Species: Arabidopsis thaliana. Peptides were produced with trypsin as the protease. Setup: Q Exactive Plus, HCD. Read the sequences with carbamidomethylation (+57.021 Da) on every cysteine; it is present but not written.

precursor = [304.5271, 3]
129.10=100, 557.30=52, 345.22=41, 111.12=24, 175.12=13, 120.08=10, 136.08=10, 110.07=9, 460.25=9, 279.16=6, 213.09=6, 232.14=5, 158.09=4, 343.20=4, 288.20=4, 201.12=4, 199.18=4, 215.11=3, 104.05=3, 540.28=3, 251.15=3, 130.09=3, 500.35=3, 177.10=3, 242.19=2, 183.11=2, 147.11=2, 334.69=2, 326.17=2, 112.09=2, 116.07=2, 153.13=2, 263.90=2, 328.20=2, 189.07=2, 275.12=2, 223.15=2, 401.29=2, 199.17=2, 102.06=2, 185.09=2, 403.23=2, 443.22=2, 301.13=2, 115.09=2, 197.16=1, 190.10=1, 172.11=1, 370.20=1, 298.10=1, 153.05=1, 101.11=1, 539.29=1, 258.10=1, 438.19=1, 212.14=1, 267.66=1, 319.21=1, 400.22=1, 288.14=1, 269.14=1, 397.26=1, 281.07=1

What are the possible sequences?
LIKPDLGR 99%

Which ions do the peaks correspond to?
m/z 101.11: K immonium
m/z 112.09: R-NH3 immonium
m/z 158.09: y1-NH3
m/z 175.12: y1
m/z 199.18: a2
m/z 215.11: y2-NH3
m/z 232.14: y2
m/z 279.16: y5++
m/z 326.17: internal-PDL
m/z 328.20: y3-NH3
m/z 334.69: y6-NH3++
m/z 343.20: y6++
m/z 345.22: y3
m/z 443.22: y4-NH3
m/z 460.25: y4
m/z 539.29: y5-H2O
m/z 540.28: y5-NH3
m/z 557.30: y5

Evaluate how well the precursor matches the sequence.
The error is -0.6 ppm, given a calculated m/z of 304.5273.

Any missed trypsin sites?
It has none.